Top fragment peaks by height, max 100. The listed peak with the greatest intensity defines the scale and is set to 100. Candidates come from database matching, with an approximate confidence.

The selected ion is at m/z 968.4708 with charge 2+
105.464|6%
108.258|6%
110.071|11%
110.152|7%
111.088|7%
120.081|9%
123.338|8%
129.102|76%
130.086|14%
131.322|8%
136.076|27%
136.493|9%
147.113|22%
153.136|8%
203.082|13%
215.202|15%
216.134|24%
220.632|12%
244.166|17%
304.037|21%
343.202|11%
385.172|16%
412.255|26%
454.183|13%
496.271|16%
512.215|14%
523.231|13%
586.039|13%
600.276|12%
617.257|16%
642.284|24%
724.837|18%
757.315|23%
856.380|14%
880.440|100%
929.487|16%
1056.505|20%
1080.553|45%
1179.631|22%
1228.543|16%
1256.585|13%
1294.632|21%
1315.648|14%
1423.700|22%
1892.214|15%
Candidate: (-17.03)-QWSKEDVSLPSAESYVK (0.90)
Molecular formula: C87H130N20O30; Calculated mass: 1934.9262 Da; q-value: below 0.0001
Peaks accounted for: 147.113 = y_1, 496.271 = y_4, 880.440 = y_8, 1080.553 = y_10, 1179.631 = y_11, 1294.632 = y_12, 1423.700 = y_13, 642.284 = b_5, 757.315 = b_6, 856.380 = b_7, 1056.505 = b_9, 129.102 = y_1-H2O, 130.086 = y_1-NH3, 216.134 = internal SK, 385.172 = internal PSAE, 136.076 = Imm-Y

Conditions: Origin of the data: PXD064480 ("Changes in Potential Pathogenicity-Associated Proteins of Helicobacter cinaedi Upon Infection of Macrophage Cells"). Sample: Helicobacter cinaedi CCUG 18818 = ATCC BAA-847. Digestion protease: trypsin. Instrument | Q Exactive HF.